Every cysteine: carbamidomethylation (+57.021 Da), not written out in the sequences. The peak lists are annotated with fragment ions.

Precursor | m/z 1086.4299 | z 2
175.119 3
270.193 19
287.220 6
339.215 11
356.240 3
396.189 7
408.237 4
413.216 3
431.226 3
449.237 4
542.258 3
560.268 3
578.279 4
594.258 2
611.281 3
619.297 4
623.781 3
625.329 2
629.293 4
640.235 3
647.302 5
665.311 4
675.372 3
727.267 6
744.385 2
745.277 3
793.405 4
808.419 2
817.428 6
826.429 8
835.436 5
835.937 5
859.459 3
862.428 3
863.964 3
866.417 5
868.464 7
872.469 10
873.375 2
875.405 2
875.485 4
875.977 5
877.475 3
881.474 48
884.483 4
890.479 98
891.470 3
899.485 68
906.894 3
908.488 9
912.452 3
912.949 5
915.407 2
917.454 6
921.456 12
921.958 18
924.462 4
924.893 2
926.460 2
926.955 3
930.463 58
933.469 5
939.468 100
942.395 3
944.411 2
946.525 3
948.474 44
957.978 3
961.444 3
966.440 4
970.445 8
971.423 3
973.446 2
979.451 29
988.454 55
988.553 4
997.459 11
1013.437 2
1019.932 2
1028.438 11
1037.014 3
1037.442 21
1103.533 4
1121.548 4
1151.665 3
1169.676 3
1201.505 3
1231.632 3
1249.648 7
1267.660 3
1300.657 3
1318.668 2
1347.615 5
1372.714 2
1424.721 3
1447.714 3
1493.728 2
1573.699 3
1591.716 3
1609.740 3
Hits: no confident match

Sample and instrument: Organisms in this study: Saccharomyces cerevisiae and Homo sapiens. Sample conditions: extract: phosphopeptides (Fe(III)-IMAC enrichment). Spectra were acquired on Orbitrap Fusion Lumos.